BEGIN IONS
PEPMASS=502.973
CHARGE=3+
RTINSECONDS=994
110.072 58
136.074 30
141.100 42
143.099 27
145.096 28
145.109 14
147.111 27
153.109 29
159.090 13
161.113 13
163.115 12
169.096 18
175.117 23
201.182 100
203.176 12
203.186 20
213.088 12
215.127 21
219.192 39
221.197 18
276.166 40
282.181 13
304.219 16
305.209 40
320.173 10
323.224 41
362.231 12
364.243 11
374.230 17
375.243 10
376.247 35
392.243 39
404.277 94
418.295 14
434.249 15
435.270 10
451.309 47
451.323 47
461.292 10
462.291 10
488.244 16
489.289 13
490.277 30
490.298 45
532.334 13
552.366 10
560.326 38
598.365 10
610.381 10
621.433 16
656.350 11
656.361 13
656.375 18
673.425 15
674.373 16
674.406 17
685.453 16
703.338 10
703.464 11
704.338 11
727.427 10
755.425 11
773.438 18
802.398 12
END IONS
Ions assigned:
| m/z | ion |
|---|---|
| 451.32 | y1+ |
| 490.30 | b2+ |
| 376.25 | b1+ |
| 773.44 | b5+ |
| 621.43 | y3+ |
| 674.37 | b4+ |
| 656.36 | b4-H2O+ |
| 755.43 | b5-H2O+ |
| 462.29 | a2+ |
Match: (+304.21)-ANPSVLGLK(+304.21)
Reliability: 0.90
Modified residues: an iTRAQ 8-plex tag on the N-terminus and an iTRAQ 8-plex tag on K9; Formula: C54[13C]14H119N17[15N]2O18; Calculated mass: 1505.9391 Da; Intensity explained: 14%; Backbone bonds with an ion: 6 of 8; From protein: Purple acid phosphatase (Ahy_B03g062693, A0A444ZV18); Residues: 51-59; Organism: Arachis hypogaea; Order not fixed by the main ion series: P3-S4, G7-L8

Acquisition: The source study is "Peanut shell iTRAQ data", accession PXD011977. The material is from Arachis hypogaea. Conditions of this sample: run type: fraction series; material: shell; extract: high-pH reversed-phase peptide fraction; itraq channels: mixed treatment conditions. Cleaved with trypsin. The measurements were made on TripleTOF 5600.